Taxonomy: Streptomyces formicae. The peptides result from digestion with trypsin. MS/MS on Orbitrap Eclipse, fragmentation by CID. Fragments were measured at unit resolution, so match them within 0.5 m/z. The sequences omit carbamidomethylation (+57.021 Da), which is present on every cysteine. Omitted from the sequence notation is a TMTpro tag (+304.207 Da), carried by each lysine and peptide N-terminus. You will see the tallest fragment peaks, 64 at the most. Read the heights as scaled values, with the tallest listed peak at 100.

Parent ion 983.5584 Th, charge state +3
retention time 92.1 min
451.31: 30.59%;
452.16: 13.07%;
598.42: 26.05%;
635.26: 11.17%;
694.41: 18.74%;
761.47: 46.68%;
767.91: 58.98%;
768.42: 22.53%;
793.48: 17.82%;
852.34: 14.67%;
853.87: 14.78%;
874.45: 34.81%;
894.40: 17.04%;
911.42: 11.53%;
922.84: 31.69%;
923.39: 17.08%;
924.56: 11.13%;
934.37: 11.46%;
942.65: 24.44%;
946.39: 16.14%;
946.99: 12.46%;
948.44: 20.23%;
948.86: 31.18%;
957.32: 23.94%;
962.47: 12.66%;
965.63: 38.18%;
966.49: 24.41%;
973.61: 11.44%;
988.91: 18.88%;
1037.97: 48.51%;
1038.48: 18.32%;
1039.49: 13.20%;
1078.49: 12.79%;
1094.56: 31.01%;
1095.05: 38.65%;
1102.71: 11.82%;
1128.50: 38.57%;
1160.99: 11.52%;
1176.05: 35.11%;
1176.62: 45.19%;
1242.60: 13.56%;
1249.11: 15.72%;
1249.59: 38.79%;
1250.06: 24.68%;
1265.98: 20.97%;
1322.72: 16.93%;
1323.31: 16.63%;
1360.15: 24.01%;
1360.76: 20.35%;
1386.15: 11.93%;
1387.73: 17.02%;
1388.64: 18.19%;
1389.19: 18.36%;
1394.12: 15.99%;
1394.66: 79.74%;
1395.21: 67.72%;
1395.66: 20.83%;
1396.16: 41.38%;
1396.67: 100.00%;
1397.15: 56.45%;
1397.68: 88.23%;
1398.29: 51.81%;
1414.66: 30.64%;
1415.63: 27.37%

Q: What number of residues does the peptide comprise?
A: 17 amino acid residues.

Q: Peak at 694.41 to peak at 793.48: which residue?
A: A residue mass of 99.07, that of valine (V), matches the observed gap of 99.07.

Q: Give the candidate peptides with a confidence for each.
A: FLEVTYANGDKEVLYFK - firm, 99%

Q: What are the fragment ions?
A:
  451.31 y1
  598.42 y2
  694.41 b3
  761.47 y3
  767.91 y7++
  793.48 b4
  853.87 y9++
  874.45 y4
  894.40 b5
  911.42 y10++
  946.39 y11++
  973.61 y5
  988.91 b12++
  1037.97 b13++
  1078.49 y13++
  1095.05 b14++
  1102.71 y6
  1128.50 b7 or y14++
  1176.62 b15++
  1242.60 b8
  1249.11 y16++
  1250.06 b16++
  1414.66 b10
  1415.63 b10 M+1

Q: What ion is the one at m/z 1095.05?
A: m/z 1095.05 is identified as b14++, representing the first 14 residues (FLEVTYANGDKEVL), charge 2+.